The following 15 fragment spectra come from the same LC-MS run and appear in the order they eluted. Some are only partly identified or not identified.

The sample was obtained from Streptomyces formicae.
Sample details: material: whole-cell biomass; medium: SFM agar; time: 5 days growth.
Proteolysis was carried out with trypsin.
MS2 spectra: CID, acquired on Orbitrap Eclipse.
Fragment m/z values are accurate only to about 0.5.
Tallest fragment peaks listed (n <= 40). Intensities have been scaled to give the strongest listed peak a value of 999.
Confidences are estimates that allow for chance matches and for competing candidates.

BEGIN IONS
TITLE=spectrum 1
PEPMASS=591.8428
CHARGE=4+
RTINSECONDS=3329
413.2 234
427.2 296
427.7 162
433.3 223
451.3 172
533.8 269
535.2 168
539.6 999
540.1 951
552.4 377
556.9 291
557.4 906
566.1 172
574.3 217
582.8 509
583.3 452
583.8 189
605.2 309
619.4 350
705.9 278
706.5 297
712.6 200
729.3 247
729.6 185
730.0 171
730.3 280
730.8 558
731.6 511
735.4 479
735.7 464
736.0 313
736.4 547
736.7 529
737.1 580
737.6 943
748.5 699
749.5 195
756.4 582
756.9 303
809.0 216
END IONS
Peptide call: (tmtpro)-QWPHTDDK(tmtpro)PVTK(tmtpro), confident
Precursor mass error: +0.1 ppm
Cleavage: one end was not made by the enzyme
Ion assignments: 748.5 is y4 | 756.4 is y8^2 | 582.8 is y10^3 | 552.4 is y2 | 619.4 is b2 | 705.9 is y7^2 | 433.3 is b1 | 809.0 is b8^2 | 749.5 is y4+i | 451.3 is y1 | 535.2 is b6^2 or y2-NH3

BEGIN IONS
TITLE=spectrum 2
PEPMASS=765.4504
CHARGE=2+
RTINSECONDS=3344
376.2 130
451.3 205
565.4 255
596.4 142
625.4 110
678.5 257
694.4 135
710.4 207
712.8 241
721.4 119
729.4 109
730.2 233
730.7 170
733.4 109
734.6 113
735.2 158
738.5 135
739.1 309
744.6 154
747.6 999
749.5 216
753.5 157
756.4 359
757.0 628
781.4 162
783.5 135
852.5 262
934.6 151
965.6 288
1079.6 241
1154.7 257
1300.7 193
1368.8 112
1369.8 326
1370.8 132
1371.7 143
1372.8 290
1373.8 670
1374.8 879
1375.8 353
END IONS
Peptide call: (tmtpro)-AGYNAALNK(tmtpro), confident
Precursor mass error: +0.2 ppm
From protein: Oligopeptide ABC transporter, periplasmic oligopeptide-binding protein OppA (KY5_5630, A0A291QGG7)
Location: 40-48
Cleavage: one end was not made by the enzyme
Ion assignments: 756.4 is precursor-H2O^2 | 965.6 is b7 | 852.5 is b6 | 678.5 is y3 | 1154.7 is y8 | 565.4 is y2 | 1079.6 is b8 | 749.5 is y4 | 710.4 is b4 | 451.3 is y1 | 781.4 is b5 | 753.5 is a5 | 934.6 is y6 | 596.4 is b3 | 376.2 is b1

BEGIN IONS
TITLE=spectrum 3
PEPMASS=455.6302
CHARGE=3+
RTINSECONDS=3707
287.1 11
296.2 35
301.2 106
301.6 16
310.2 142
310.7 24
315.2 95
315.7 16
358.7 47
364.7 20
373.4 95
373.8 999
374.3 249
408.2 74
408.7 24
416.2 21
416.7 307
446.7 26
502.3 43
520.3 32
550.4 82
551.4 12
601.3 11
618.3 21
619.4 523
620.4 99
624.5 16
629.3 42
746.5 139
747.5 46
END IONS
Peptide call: (tmtpro)-QSVPVK(tmtpro)V, confident
Precursor mass error: +0.2 ppm
From protein: Peptidase S8/S53 domain-containing protein (KY5_5080, A0A291QEW0)
Location: 1039-1045
Cleavage: one end was not made by the enzyme
Ion assignments: 373.8 is y4^2 | 619.4 is b3 | 310.2 is b3^2 | 746.5 is y4 | 620.4 is b3+i | 550.4 is y2 | 408.2 is b5^2 | 358.7 is b4^2 | 747.5 is y4+i | 502.3 is b2-H2O | 520.3 is b2 | 551.4 is y2+i

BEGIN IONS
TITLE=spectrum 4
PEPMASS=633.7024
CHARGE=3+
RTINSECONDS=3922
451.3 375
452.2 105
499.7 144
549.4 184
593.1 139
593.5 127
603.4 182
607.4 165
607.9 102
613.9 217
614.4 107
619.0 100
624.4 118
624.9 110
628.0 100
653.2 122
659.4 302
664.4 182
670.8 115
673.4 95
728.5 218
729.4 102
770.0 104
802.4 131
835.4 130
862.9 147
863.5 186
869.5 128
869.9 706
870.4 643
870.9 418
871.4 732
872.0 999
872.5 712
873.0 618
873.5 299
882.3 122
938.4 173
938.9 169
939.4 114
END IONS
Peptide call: (tmtpro)-K(tmtpro)NFVELAQGER, leaning
Ion assignments: 451.3 is y8^2 | 613.9 is b5^2 | 549.4 is b4^2 | 862.9 is b10^2 | 802.4 is y7 | 770.0 is b8^2 | 628.0 is precursor-H2O^3 | 673.4 is y6

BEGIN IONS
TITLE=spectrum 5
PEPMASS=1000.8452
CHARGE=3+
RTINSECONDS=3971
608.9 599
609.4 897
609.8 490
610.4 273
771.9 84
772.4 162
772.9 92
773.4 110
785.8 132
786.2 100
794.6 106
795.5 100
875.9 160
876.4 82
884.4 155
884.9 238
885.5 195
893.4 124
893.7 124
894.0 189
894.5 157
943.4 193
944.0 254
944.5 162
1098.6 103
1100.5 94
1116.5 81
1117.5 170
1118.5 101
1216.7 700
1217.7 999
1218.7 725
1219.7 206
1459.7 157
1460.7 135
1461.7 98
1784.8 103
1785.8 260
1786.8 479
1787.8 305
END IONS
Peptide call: THTAQYTLTVGGGGNPTQPPDIDVEK(tmtpro), tentative
Ion assignments: 1216.7 is y8 | 608.9 is y8^2 | 943.4 is y16^2 | 884.4 is b18-NH3^2 or b18-H2O^2 | 893.4 is b18^2 | 794.6 is y4 | 1098.6 is b10-H2O | 1784.8 is b18 | 786.2 is b7-NH3 | 771.9 is y11^2 | 1116.5 is b10

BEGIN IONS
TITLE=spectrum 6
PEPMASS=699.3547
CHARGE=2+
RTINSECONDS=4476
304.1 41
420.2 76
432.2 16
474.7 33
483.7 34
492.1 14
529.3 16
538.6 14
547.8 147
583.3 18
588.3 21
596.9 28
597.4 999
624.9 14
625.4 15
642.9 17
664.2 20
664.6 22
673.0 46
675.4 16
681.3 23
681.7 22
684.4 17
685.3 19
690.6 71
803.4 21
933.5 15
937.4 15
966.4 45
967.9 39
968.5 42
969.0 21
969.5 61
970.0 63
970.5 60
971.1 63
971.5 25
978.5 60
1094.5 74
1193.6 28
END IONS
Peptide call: (tmtpro)-DPGQTYQVW, fairly confident
Precursor mass error: +0.1 ppm
From protein: Uncharacterized protein (KY5_5610, A0A291QGE9)
Location: 32-40
Cleavage: one end was not made by the enzyme
Ion assignments: 547.8 is b7^2 | 420.2 is b1 | 1094.5 is b7 | 690.6 is precursor-H2O^2 | 978.5 is y8 | 966.4 is b6 | 304.1 is y2 | 1193.6 is b8 | 803.4 is b5 | 685.3 is b4-NH3 | 684.4 is b4-H2O | 432.2 is y3

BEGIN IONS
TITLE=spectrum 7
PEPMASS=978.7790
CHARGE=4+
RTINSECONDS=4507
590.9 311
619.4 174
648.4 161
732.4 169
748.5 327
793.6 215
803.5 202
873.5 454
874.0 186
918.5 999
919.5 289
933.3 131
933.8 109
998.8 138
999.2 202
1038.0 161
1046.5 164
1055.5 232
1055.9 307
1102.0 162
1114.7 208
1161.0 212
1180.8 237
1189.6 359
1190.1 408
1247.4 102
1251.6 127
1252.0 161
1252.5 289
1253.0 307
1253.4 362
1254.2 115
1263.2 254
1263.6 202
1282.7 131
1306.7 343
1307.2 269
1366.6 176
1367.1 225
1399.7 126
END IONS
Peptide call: (tmtpro)-QSVIADPVSVSFGTQQW(diox)PHTDDK(tmtpro)PVTK(tmtpro), fairly confident
Precursor mass error: -0.5 ppm
Ion assignments: 918.5 is b6 | 873.5 is y10^2 | 1190.1 is y15^2 | 1306.7 is y17^2 | 748.5 is y4 | 590.9 is y5^2 | 1055.9 is b23^3 | 919.5 is b6+i | 1263.2 is y16^2 | 1180.8 is y5 | 1367.1 is b22^2 | 793.6 is y15^3 | 1161.0 is y14^2 or y26^3 | 1114.7 is b8 | 803.5 is b5 | 999.2 is y21^3 | 619.4 is b3 | 732.4 is b4 | 648.4 is y6^2 | 1252.0 is b20^2 | 1282.7 is b10-H2O | 1399.7 is y19^2 | 933.8 is y19^3

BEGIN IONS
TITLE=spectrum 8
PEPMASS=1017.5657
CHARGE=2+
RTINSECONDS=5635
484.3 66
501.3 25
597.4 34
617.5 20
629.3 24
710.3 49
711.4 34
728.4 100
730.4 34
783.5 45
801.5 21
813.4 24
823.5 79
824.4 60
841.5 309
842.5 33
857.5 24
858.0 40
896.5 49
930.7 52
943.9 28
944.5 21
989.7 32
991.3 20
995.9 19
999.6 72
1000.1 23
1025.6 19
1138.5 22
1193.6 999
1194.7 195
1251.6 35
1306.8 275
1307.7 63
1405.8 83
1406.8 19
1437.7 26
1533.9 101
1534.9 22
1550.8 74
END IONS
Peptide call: TGDQVQVIPAELGELPVLR, confident
Precursor mass error: +0.6 ppm
From protein: cAMP-binding proteins-catabolite gene activator and regulatory subunit of cAMP-dependent protein kinase (KY5_5379, A0A291QFU9)
Location: 78-96
Ion assignments: 1193.6 is y11 | 841.5 is b8 | 1306.8 is y12 | 1194.7 is y11+i | 1533.9 is y14 | 728.4 is b7 | 1405.8 is y13 | 823.5 is b8-H2O | 1550.8 is b15 | 484.3 is y4 | 1307.7 is y12+i | 896.5 is y8 | 710.3 is b7-H2O | 783.5 is y7 | 1251.6 is b12 | 597.4 is y5 | 842.5 is b8+i | 1437.7 is b14 | 501.3 is b5 | 813.4 is a8 | 629.3 is b6 | 1534.9 is y14+i | 1138.5 is b11 | 1025.6 is y9 | 1406.8 is y13+i

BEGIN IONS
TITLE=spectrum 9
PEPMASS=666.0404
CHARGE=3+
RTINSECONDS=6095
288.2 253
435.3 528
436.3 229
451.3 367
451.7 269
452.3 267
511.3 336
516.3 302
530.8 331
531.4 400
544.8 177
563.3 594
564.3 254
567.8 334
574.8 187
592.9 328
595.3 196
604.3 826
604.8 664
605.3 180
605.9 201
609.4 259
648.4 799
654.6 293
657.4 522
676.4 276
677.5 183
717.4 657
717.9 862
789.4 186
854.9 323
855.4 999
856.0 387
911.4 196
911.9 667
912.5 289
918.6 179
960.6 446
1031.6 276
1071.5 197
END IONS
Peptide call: (tmtpro)-GALDSTASAELLQFLR, fairly confident
Precursor mass error: +1.6 ppm
From protein: Methionine ABC transporter ATP-binding protein (KY5_0644, A0A291Q248)
Location: 174-189
Cleavage: one end was not made by the enzyme
Ion assignments: 855.4 is b14^2 | 717.9 is b12^2 | 604.3 is b10^2 | 911.9 is b15^2 | 563.3 is y4 | 435.3 is y3 | 530.8 is b9-H2O^2 | 676.4 is y5 | 564.3 is y4+i | 288.2 is y2 | 595.3 is b10-H2O^2 | 574.8 is y10^2 | 789.4 is y6 | 918.6 is y7

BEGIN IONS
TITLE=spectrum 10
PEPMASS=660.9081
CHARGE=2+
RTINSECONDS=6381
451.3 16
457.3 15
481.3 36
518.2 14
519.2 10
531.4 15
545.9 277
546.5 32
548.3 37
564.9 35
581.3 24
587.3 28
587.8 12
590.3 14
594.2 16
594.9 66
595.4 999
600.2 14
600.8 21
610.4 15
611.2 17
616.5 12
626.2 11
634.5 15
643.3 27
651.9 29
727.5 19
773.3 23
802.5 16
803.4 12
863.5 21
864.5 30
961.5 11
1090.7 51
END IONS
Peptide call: (tmtpro)-LLPVYAEVL, fairly confident
Precursor mass error: -0.7 ppm
From protein: 5-methyltetrahydropteroyltriglutamate--homocysteine methyltransferase (metE, A0A291QLD3)
Location: 193-201
Cleavage: one end was not made by the enzyme
Ion assignments: 545.9 is b7^2 | 1090.7 is b7 | 651.9 is precursor-H2O^2

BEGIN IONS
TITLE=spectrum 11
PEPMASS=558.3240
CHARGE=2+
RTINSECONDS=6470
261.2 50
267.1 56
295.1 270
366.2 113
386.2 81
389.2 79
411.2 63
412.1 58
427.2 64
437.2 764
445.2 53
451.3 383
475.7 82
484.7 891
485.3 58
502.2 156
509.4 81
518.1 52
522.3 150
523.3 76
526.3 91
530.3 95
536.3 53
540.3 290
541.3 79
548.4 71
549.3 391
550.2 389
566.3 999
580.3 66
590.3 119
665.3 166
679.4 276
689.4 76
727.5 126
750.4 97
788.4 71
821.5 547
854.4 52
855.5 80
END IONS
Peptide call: (tmtpro)-FNVVGYL, leaning
Ion assignments: 566.3 is b2 | 821.5 is b5 | 549.3 is precursor-H2O^2 | 451.3 is y4 | 295.1 is y2 | 665.3 is b3 | 548.4 is b2-H2O

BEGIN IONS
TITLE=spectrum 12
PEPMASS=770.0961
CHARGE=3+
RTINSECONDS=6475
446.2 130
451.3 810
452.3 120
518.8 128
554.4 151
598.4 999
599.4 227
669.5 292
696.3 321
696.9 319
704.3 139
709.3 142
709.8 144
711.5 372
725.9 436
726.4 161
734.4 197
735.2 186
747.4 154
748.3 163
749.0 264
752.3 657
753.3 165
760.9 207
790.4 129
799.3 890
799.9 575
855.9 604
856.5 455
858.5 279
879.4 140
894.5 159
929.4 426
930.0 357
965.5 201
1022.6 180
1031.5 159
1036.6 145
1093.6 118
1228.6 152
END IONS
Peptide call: (tmtpro)-FN(deam)TLLAAADDLM(ox)LFK(tmtpro), fairly confident
Precursor mass error: -0.7 ppm
Ion assignments: 598.4 is y2 | 799.3 is b12^2 | 451.3 is y1 | 855.9 is b13^2 | 725.9 is b11^2 | 929.4 is b14^2 or y14^2 | 711.5 is y3 | 669.5 is b10^2 | 858.5 is y4 | 599.4 is y2+i | 965.5 is b6 | 894.5 is b5 | 554.4 is b8^2 | 1036.6 is b7 | 790.4 is b12-H2O^2 | 518.8 is b7^2

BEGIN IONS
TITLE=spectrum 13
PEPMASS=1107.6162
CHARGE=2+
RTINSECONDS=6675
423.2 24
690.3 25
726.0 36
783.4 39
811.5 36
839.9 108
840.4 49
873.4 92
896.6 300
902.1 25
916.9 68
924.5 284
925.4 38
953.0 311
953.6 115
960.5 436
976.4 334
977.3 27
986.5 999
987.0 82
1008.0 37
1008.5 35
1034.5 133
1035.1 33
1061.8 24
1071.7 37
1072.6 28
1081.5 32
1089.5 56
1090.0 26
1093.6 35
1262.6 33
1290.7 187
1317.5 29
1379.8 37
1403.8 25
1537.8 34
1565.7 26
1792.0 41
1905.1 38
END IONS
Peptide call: (tmtpro)-YETLLPSTAVADLLIYQ, fairly confident
Precursor mass error: +1.0 ppm
From protein: TldE/PmbA family protein, Actinobacterial subgroup (KY5_1722, A0A291Q4N7)
Location: 229-245
Cleavage: one end was not made by the enzyme
Ion assignments: 896.6 is a5 | 924.5 is b5 | 1290.7 is y12 | 1089.5 is y10-NH3 | 1792.0 is b14 | 783.4 is a4 | 1905.1 is b15 | 925.4 is b5+i | 1379.8 is b10 | 811.5 is b4 | 1537.8 is a12 | 1262.6 is b9-H2O | 1403.8 is y13 | 423.2 is y3

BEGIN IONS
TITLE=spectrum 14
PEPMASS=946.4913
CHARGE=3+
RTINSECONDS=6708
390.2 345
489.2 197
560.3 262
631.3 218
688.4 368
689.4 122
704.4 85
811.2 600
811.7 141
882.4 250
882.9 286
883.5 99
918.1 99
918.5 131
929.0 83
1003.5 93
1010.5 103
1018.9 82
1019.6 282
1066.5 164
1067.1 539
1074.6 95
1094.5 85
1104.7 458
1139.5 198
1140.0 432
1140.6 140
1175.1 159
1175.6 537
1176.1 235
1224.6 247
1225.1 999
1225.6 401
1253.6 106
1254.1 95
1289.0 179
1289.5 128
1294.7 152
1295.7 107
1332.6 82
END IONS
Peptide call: (tmtpro)-GVN(deam)GAENFSIIENLADSLGAAVGASR, leaning; alternatively (tmtpro)-GVNGAEN(deam)FSIIENLADSLGAAVGASR, doubtful
Localization is not certain.
Ion assignments (top candidate): 1225.1 is b22^2 | 1175.6 is b21^2 | 1140.0 is b20^2 | 688.4 is y8 | 390.2 is y4 | 882.9 is b14^2 | 560.3 is y6 | 631.3 is y7 | 489.2 is y5 | 1289.0 is b24^2 | 1066.5 is b18-H2O^2 or a8 | 1294.7 is b10 | 689.4 is y8+i | 1295.7 is b10+i | 1253.6 is b23^2 | 918.1 is b15^2 | 1074.6 is y12 | 1003.5 is y11 | 704.4 is b5 | 1094.5 is b8 | 1018.9 is b17^2 | 1332.6 is b25^2

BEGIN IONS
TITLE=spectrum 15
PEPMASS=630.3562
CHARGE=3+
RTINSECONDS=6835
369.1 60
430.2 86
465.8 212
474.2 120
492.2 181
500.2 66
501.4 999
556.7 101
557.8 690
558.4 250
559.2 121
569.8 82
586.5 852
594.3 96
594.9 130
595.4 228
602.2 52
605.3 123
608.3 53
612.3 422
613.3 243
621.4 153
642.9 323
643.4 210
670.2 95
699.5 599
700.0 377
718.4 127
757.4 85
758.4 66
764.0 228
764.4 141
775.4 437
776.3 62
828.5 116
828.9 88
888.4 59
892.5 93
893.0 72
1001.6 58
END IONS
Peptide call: (tmtpro)-QALLEAALGLLEEQS, fairly confident
Precursor mass error: -0.5 ppm
From protein: Transcriptional regulator, TetR family (KY5_5640c, A0A291QGH6)
Location: 18-32
Cleavage: one end was not made by the enzyme
Ion assignments: 501.4 is b7^2 | 586.5 is b9^2 | 557.8 is b8^2 | 699.5 is b11^2 | 775.4 is y7 | 642.9 is b10^2 | 764.0 is b12^2 | 492.2 is y4 | 718.4 is y6 | 605.3 is y5 | 474.2 is y4-H2O | 828.5 is b13^2 | 892.5 is b14^2 | 776.3 is y7+i | 888.4 is y8 | 1001.6 is b7